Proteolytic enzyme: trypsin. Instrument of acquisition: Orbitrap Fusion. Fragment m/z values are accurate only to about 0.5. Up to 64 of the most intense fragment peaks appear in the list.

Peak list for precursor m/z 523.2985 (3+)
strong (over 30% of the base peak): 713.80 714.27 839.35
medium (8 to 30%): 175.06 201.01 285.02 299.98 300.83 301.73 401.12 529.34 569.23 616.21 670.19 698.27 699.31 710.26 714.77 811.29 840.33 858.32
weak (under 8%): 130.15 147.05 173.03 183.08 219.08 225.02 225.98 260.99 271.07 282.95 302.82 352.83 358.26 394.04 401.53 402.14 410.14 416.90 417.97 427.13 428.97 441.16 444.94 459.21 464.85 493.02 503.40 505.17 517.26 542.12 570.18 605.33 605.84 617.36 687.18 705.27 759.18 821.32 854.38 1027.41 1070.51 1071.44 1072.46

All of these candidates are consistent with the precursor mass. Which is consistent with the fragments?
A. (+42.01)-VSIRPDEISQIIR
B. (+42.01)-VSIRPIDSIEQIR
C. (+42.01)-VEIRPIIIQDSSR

It is A, (+42.01)-VSIRPDEISQIIR. Matching b and y ions: 11 for A, 4 for B and 6 for C.

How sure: 0.99
Fragment assignments: 175.06 is y1; 401.12 is y3; 529.34 is y4; 616.21 is y5; 858.32 is y7; 1070.51 is y9; 670.19 is y11++; 713.80 is y12++; 710.26 is b6; 839.35 is b7; 271.07 is y2-NH3; 821.32 is b7-H2O; 201.01 is a2 or y3++; 617.36 is y5 13C; 840.33 is b7 13C